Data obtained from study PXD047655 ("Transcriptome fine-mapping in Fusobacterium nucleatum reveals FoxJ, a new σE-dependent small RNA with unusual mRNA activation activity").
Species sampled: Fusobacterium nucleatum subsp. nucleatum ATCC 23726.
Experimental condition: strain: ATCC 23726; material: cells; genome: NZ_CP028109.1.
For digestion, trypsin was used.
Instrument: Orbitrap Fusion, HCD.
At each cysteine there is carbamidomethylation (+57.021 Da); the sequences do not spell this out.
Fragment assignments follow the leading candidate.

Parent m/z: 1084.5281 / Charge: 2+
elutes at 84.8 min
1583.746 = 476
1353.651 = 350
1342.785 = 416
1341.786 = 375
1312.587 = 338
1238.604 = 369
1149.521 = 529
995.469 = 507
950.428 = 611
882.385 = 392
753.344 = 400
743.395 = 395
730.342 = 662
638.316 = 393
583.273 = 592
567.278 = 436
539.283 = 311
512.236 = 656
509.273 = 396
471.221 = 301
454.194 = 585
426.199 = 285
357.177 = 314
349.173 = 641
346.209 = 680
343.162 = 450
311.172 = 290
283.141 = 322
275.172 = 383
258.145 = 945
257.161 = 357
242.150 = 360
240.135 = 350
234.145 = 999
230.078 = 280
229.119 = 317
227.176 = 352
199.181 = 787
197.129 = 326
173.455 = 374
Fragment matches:
234.145 y_2
349.173 y_3
512.236 y_4
583.273 y_5
730.342 y_6
950.428 y_8
1149.521 y_10
1312.587 y_11
227.176 b_2
743.395 b_7
199.181 a_2
Candidates, best first:
- IIGDKTDLYAQGYFAYDSK, probability 0.99
Mods: none; Mass error: -2.6 ppm; Matched intensity: 36%; Backbone bonds with an ion: 10 of 18; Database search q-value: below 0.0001; Protein: Pyruvate synthase (nifJ, D5RDA3); Residues: 441-459; Taxon: Fusobacterium nucleatum
Apparently also in the isolation window: GALDNLTETEKLEDEYAQK/2 at m/z 1084.02, with b_3 242.150, y_2 275.172, y_3 346.209, b_4 357.177, b_5 471.221, y_4 509.273, y_5 638.316, y_6 753.344, y_7 882.385, y_8 995.469, y_11 1353.651, y_13 1583.746